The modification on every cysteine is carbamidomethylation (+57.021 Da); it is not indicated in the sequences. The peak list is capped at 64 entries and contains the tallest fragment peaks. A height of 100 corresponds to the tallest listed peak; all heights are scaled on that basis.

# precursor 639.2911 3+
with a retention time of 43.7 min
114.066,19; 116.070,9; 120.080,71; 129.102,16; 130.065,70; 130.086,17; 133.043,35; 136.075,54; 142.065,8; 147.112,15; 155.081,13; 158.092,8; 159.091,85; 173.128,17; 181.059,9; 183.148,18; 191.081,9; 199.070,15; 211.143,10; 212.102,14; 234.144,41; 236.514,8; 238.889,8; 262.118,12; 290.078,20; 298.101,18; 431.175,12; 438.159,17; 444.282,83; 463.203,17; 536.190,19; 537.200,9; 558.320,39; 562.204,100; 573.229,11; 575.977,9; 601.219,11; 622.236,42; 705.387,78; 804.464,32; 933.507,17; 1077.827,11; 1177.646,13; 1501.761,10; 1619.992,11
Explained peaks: {"y1": 147.112, "y2": 234.144, "y4": 444.282, "y5": 558.320, "y6": 705.387, "y7": 804.464, "y8": 933.507, "y1-H2O": 129.102, "y1-NH3": 130.086, "b3-H2O": 298.101, "PI-CO internal": 183.148, "PI internal": 211.143, "NP internal": 212.102, "FN internal": 262.118, "CE internal": 290.078, "immonium F": 120.080, "immonium C(cam)": 133.043, "immonium Y": 136.075, "immonium W": 159.091}
Suggested sequence: EDAGTYWCEVFNPISK
Estimated probability: 90%
Modifications: only the fixed ones
Elemental formula: C86H122N20O28S
Calculated mass: 1914.8458 Da
Share of listed intensity explained: 58%
Cleavages seen: 7 of 15
Source protein: Cell adhesion molecule CEACAM1 (CEACAM1, P13688)
Location: 389-404
Protein's organism: Homo sapiens
Observed mass: 1914.851 Da

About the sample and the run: Taxon: Homo sapiens. Sample conditions: material: urine; clinical group: healthy; extract: protein fraction (ultrafiltration retentate, digested); fraction: fraction 3-5; method: LC-MS/MS, Q Exactive. These are HCD spectra.